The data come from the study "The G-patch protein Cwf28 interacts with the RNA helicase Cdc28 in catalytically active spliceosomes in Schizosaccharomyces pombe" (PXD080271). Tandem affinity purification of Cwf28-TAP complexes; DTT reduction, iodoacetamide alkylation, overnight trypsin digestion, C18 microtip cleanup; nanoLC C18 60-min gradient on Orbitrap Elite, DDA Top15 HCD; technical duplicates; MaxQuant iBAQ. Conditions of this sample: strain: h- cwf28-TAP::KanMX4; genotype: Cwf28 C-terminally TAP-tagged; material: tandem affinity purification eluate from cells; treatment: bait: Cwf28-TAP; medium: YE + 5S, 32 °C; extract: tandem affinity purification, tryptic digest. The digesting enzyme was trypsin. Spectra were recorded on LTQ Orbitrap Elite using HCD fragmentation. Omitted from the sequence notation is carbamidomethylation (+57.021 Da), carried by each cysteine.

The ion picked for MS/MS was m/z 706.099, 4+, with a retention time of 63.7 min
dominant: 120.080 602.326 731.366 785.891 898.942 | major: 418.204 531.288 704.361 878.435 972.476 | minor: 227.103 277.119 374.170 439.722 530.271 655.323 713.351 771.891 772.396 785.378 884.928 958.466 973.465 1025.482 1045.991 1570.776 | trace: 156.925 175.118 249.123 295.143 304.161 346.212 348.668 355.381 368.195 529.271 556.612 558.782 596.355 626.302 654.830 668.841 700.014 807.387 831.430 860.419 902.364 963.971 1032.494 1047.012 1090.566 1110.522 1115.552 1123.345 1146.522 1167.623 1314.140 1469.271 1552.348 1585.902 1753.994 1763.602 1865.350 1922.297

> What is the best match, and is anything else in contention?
{"VVFIHGFGEHVNAYPEFFEALNER": 0.99}

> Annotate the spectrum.
120.080 Imm-F
175.118 y1
227.103 internal-PE
249.123 internal-EF-CO
277.119 internal-EF
295.143 internal-FF
304.161 y2
346.212 b3
374.170 internal-PEF
418.204 y3
439.722 y7++
531.288 y4
556.612 b15+++
596.355 b5
602.326 y5
626.302 y10++
668.841 b12++
704.361 b13++
713.351 y6-H2O
731.366 y6
785.891 b14++
860.419 y7-H2O
878.435 y7
898.942 b16++
972.476 b17++
1110.522 b19++
1570.776 b14

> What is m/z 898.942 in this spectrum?
Peak m/z 898.942 -> b16++: the first 16 residues (VVFIHGFGEHVNAYPE), charge 2+.

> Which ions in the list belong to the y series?
y1, y2, y3, y4, y5, y6, y7 and y10.